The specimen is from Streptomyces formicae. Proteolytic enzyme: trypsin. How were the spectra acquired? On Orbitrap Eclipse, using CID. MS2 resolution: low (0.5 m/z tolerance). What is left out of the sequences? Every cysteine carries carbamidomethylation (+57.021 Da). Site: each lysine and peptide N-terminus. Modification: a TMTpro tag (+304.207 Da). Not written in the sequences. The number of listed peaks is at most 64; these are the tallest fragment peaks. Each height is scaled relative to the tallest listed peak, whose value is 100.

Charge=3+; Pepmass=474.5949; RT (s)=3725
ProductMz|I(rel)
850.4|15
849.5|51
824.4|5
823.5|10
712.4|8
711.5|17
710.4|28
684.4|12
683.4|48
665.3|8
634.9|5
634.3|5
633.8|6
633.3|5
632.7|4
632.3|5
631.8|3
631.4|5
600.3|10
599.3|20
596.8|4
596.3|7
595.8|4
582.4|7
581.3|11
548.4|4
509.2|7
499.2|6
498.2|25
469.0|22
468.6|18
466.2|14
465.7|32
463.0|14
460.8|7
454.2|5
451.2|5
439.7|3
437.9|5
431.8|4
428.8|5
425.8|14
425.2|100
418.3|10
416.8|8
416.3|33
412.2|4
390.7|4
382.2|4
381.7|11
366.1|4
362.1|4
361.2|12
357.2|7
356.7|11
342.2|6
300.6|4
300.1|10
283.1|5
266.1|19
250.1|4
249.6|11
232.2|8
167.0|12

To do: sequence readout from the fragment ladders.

The 3+ precursor at m/z 474.5949 corresponds to a neutral mass of 1420.763 Da.

With water plus a proton (19.018) as the starting point, the y ladder from the C-terminus reads:
y2 232.2: +213.2 = a gap that may be G + R, or N + V (this step gives no order)
y3 361.2: +129.0 = E
y4 498.2: +137.0 = H
y5 599.3: +101.1 = T
The last y ion falls 822.5 short of MH+, which corresponds to a gap (residues unknown)

From a start of one proton (1.007), the b ions read from the N-terminal end:
b1 418.3: +417.3 = L/I with the terminal +304.21
b2 581.3: +163.0 = Y
b3 710.4: +129.1 = E
b4 823.5: +113.1 = L/I

What the steps support is LYELTHE(213.2 Da); they leave the rest open. Read L as L or I.

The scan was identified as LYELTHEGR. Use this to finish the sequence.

The gap of 213.2 is GR, calculated 213.123.
Calculated mass 1420.764 Da; observed 1420.763 Da.

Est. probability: 0.99
Fragment ions: 167.0 (y4+++), 232.2 (y2+), 249.6 (y4++), 300.1 (y5++), 356.7 (y6++), 361.2 (y3+), 418.3 (b1+), 463.0 (b5++), 468.6 (precursor-H2O+++), 498.2 (y4+), 499.2 (y4+ isotope), 581.3 (b2+), 595.8 (b7++), 599.3 (y5+), 600.3 (y5+ isotope), 710.4 (b3+), 823.5 (b4+)